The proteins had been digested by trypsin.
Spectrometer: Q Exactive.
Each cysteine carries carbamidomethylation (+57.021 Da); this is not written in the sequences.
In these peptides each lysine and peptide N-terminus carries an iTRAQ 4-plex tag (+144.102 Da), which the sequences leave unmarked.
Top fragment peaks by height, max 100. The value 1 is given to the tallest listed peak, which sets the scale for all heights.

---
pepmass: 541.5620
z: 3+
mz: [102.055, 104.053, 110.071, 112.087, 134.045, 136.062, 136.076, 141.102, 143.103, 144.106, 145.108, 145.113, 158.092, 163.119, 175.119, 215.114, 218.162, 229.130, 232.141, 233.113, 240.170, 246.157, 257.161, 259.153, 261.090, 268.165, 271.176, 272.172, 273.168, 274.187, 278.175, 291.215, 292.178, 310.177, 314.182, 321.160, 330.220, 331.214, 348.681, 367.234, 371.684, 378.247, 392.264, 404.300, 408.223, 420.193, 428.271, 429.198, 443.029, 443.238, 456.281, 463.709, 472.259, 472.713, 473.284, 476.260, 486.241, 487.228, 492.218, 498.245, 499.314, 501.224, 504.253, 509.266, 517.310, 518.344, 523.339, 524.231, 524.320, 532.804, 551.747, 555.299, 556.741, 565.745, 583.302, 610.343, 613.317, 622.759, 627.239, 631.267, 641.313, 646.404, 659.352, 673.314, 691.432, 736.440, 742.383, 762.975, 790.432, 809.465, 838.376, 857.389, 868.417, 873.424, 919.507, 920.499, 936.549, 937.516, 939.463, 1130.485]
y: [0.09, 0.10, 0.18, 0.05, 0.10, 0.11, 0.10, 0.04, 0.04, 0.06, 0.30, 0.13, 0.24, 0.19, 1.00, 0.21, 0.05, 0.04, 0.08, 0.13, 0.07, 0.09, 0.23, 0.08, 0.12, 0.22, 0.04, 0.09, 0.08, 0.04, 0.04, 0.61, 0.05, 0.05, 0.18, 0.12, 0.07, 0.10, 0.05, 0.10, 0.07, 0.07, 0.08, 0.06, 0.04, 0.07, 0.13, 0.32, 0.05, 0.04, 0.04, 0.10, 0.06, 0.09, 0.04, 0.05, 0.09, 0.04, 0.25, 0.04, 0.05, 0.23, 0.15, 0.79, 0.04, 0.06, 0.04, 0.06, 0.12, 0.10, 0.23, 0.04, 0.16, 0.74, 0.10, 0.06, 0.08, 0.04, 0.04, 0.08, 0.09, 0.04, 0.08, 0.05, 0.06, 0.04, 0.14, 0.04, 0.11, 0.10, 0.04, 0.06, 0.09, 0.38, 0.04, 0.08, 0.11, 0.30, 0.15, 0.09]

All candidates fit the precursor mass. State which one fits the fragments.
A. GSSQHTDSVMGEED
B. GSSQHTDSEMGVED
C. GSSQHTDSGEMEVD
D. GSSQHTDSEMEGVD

Which one? C, GSSQHTDSGEMEVD. Looking at matched b and y ions, we get 8 for A, 9 for B, 13 for C and 9 for D.

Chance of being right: 99%
Explained peaks: 134.05 [y1], 233.11 [y2], 504.25 [b4], 641.31 [b5], 321.16 [b5^2+], 371.68 [b6^2+], 857.39 [b7], 429.20 [b7^2+], 472.71 [b8^2+], 501.22 [b9^2+], 1130.49 [b10], 565.75 [b10^2+], 631.27 [b11^2+], 486.24 [b4-H2O], 487.23 [b4-NH3], 420.19 [b7-H2O^2+], 463.71 [b8-H2O^2+], 492.22 [b9-H2O^2+], 556.74 [b10-H2O^2+], 622.76 [b11-NH3^2+], 476.26 [a4], 613.32 [a5], 102.06 [immonium E], 104.05 [immonium M], 110.07 [immonium H], 145.11 [tag ion]